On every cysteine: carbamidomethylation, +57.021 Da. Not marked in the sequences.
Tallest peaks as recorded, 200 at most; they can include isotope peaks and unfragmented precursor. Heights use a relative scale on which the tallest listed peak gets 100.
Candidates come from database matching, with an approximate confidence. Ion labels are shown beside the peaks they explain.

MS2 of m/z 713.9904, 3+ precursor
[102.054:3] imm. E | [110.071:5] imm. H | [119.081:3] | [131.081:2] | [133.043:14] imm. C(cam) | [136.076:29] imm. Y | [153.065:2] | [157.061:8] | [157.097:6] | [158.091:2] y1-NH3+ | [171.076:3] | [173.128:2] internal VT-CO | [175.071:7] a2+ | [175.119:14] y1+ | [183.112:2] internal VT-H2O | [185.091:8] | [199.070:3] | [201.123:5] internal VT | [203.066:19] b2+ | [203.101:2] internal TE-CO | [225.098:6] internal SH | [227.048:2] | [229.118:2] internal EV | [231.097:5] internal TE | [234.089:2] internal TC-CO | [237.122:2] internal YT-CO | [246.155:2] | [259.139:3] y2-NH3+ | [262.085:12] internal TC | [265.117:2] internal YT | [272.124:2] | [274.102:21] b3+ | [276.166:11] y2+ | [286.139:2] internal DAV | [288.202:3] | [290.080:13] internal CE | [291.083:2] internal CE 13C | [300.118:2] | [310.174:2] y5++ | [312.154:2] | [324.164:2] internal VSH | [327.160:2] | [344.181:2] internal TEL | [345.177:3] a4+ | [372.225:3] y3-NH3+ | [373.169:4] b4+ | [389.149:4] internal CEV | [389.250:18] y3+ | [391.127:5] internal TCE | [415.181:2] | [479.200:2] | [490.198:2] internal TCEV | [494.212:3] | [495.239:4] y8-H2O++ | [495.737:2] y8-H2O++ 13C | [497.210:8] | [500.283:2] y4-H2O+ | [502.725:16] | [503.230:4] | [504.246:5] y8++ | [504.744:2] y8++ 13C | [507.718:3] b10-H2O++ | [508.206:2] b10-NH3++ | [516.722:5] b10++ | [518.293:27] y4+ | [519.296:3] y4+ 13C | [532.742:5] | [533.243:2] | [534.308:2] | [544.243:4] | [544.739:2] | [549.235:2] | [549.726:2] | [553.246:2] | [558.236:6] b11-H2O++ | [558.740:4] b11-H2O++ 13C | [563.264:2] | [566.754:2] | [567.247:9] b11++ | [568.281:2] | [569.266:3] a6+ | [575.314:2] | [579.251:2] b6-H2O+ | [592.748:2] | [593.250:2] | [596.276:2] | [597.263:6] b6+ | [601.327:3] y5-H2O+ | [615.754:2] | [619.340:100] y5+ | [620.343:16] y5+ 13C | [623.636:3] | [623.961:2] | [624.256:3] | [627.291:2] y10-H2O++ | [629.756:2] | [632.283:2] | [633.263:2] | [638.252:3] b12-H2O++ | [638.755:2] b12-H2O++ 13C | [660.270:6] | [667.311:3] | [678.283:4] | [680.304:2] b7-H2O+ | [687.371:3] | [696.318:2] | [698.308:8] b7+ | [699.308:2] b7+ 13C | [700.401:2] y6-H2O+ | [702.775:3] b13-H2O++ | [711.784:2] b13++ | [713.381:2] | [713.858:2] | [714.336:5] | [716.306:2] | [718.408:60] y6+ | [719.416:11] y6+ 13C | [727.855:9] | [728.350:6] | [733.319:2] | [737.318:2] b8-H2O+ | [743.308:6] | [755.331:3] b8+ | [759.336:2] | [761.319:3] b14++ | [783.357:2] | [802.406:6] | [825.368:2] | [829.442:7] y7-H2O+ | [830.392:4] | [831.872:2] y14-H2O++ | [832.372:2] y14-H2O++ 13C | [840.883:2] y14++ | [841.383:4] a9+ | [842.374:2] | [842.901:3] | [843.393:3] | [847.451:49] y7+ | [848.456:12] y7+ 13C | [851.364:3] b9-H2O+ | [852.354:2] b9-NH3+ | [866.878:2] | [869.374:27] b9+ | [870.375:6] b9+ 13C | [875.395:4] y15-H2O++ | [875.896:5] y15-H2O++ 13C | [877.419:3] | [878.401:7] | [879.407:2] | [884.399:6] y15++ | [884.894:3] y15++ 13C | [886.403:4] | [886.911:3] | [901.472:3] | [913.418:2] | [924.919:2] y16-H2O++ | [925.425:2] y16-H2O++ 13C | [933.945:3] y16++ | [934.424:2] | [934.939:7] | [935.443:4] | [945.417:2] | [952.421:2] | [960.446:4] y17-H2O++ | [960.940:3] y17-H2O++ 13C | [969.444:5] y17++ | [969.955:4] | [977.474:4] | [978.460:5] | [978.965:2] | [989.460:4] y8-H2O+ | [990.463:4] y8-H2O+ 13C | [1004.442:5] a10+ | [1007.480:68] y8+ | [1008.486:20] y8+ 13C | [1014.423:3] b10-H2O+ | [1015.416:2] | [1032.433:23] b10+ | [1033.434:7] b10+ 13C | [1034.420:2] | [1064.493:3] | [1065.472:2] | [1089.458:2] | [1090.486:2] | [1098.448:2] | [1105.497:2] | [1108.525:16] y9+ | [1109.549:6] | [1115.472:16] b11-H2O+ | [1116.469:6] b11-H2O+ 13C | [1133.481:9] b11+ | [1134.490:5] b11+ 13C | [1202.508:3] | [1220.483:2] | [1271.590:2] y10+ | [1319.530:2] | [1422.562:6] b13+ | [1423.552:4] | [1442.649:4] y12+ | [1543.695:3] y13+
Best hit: SDAVSHTGNYTCEVTELTR (99%)
Chemical formula: C87H138N26O35S | Calculated mass: 2138.9539 Da | Precursor error: -2.1 ppm | Matched intensity: 75% | Backbone bonds with an ion: 17 of 18 | Order taken from the database: S1-D2

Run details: Precursors were fragmented using HCD. These are synthetic peptides, not a digest.